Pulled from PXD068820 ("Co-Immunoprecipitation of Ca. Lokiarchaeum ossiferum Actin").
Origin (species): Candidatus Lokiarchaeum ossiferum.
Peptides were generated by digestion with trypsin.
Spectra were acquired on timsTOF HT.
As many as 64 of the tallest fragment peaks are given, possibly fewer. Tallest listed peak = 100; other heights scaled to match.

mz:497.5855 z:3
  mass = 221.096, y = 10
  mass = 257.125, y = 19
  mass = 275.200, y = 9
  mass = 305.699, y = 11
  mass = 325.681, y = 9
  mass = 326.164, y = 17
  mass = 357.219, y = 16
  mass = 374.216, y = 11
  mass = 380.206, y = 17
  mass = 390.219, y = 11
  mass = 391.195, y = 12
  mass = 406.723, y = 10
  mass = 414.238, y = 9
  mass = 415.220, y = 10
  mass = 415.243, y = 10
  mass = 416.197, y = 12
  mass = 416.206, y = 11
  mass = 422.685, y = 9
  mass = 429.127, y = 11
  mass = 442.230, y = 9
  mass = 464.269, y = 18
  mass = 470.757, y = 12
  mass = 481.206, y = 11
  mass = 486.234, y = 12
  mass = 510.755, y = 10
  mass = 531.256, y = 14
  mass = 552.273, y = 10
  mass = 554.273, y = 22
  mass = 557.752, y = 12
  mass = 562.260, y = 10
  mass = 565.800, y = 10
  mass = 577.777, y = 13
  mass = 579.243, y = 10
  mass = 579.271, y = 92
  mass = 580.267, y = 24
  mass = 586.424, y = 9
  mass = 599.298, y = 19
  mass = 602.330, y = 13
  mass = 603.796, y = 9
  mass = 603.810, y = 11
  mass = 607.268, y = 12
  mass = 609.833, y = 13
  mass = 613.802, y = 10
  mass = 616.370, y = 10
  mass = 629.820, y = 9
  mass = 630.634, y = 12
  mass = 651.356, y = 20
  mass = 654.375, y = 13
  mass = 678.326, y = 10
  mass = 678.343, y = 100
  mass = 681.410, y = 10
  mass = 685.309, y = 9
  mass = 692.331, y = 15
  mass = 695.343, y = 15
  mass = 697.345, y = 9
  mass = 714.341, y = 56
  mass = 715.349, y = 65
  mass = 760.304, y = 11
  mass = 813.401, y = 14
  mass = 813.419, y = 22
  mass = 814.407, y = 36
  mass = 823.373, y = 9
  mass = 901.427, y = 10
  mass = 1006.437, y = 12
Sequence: C[+57.0215]RVYVVDDLHSK - fairly confident, 90%
Mods: carbamidomethylation on C1
Calculated mass: 1489.7347 Da
Protein: Phospholipase D-like domain-containing protein (NEF87_000212, A0ABY6HNF3)
Species: Candidatus Lokiarchaeum
Order not shown by the fragments: C1-V3, D7-K12
Fragment annotation:
| m/z | ion |
|---|---|
| 380.206 | b6-H2O 2+ |
| 416.206 | b3 |
| 481.206 | internal-DDLH |
| 552.273 | b9-NH3 2+ |
| 579.271 | b4 |
| 678.343 | b5 |
| 714.341 | y6 |
| 813.419 | y7 |